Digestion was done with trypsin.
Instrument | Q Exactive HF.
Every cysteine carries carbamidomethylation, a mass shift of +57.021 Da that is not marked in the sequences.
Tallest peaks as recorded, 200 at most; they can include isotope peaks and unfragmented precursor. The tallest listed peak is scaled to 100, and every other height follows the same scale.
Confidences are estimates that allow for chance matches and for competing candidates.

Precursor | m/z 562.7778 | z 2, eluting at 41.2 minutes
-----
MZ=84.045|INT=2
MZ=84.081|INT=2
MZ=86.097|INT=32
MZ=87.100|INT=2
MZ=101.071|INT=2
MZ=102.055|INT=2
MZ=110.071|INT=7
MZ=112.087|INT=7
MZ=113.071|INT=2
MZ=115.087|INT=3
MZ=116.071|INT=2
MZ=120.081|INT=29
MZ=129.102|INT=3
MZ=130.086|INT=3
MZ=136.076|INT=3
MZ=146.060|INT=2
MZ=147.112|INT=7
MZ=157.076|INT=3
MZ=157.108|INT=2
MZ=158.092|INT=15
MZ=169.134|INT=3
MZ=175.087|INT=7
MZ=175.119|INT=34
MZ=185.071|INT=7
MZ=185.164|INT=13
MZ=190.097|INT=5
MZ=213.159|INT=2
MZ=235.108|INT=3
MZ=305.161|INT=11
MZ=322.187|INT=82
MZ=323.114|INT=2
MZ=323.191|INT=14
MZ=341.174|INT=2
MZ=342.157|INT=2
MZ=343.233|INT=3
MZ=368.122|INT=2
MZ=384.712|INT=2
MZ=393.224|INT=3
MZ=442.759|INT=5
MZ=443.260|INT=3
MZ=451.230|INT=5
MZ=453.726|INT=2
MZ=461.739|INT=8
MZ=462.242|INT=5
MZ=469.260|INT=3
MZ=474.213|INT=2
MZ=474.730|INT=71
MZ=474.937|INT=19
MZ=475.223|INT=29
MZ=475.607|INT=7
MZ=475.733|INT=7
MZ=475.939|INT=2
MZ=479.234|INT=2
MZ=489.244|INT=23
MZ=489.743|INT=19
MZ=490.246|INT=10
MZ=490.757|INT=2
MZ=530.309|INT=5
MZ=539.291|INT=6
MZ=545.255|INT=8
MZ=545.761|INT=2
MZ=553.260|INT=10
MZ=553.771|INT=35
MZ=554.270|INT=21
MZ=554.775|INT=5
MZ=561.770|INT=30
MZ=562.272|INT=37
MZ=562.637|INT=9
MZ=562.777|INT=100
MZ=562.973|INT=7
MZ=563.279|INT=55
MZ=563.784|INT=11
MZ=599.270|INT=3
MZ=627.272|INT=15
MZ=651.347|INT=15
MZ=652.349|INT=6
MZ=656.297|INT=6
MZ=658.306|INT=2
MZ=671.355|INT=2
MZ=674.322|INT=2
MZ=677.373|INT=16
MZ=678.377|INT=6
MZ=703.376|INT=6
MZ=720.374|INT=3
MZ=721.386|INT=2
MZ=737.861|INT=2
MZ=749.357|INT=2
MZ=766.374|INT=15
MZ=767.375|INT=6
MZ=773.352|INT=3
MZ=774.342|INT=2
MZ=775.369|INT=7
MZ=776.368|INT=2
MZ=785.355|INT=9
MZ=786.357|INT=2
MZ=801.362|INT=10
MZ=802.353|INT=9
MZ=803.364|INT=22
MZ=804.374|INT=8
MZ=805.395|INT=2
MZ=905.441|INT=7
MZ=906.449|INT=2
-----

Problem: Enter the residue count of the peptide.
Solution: 8 amino acid residues.

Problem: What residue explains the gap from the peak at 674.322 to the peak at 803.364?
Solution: The separation is 129.042, consistent with glutamate (E) at residue mass 129.043.

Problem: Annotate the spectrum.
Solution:
175.119  y1
322.187  y2
451.230  y3
651.347  y5
766.374  y6
461.739  y7^2
474.213  b3
674.322  b5
803.364  b6
157.108  y1-H2O
158.092  y1-NH3
305.161  y2-NH3
905.441  y7-NH3
341.174  b2-H2O
342.157  b2-NH3
785.355  b6-H2O
175.087  a1
775.369  a6
553.771  parent-H2O^2
562.777  parent^2
84.045  imm(E-H2O)
86.097  imm(L/I)
102.055  imm(E)
112.087  imm(R-NH3)
120.081  imm(F)
87.100  imm(L/I) isotope
323.191  y2 isotope
462.242  y7^2 isotope
554.270  parent-H2O^2 isotope
554.775  parent-H2O^2 2nd isotope
563.279  parent^2 isotope
563.784  parent^2 2nd isotope
652.349  y5 isotope
767.375  y6 isotope
776.368  a6 isotope
786.357  b6-H2O isotope
804.374  b6 isotope
906.449  y7-NH3 isotope

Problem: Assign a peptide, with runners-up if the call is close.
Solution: W[+15.9949]RDSLEFR, 0.90

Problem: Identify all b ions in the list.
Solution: b3, b5 and b6.

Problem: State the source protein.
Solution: Alpha-1-antichymotrypsin (SERPINA3, P01011), residues 299 to 306.

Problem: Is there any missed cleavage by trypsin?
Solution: It contains 1, located after R2.